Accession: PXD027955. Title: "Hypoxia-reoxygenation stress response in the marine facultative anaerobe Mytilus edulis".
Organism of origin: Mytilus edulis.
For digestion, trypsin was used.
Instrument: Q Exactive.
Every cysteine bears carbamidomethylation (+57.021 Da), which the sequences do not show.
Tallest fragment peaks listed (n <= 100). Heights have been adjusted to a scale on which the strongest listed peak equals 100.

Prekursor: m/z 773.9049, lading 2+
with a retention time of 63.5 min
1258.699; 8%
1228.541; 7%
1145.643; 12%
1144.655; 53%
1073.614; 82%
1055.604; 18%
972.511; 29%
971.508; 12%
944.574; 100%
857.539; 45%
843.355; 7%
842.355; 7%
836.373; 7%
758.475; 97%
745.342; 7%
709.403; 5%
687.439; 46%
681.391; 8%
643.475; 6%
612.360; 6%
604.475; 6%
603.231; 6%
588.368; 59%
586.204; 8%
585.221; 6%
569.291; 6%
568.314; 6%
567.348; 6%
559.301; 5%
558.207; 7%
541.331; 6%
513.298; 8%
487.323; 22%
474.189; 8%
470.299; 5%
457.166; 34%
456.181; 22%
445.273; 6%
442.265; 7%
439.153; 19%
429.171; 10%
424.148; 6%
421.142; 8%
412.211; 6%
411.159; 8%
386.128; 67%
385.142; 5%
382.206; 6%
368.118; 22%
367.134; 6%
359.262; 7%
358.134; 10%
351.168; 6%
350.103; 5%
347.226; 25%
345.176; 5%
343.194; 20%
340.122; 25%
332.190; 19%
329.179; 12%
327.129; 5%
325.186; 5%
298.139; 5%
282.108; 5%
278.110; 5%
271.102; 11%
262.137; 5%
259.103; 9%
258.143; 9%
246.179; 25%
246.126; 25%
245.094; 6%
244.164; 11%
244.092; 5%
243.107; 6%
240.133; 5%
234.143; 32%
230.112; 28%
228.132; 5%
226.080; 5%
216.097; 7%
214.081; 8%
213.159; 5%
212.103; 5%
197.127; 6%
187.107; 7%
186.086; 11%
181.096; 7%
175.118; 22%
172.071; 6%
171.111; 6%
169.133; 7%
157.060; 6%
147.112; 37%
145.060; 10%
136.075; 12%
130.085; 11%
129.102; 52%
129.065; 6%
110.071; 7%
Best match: SGSGNAESVAVTQIVK
Estimated probability: 99%
Molecular formula: C64H111N19O25
Bonds covered: 13 of 15
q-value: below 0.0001
Protein match: protein-tyrosine-phosphatase (MEDL_8961, A0A8S3QEE9)
Position in protein: 31-46
Species: Mytilus edulis
Interpreted peaks: y9 = 944.574, y7 = 758.475, y10 = 1073.614, b5-NH3 = 386.128, y5 = 588.368, y11 = 1144.655, y1-H2O = 129.102, y6 = 687.439, y8 = 857.539, y1 = 147.112, b6-NH3 = 457.166, internal TQ = 230.112, y2 = 246.179, b6-H2O = 456.181, y4 = 487.323, internal TQI = 343.194, y10-H2O = 1055.604, internal VTQ = 329.179, b4-H2O = 271.102, internal NA = 186.086, y1-NH3 = 130.085, b2 = 145.060, internal SVA = 258.143, internal SGN = 259.103, b6 = 474.189, b3-H2O = 214.081, b7-NH3 = 586.204, y12 = 1258.699, y3 = 359.262, b10-NH3 = 843.355, internal VTQI = 442.265, b10-H2O = 842.355, internal SV = 187.107, b7 = 603.231, internal GN = 172.071, internal GNA = 243.107, b7-H2O = 585.221, internal VA = 171.111, internal IV = 213.159, b5-H2O = 385.142, internal SVA-H2O = 240.133, y4-NH3 = 470.299, internal TQ-H2O = 212.103, internal TQI-H2O = 325.186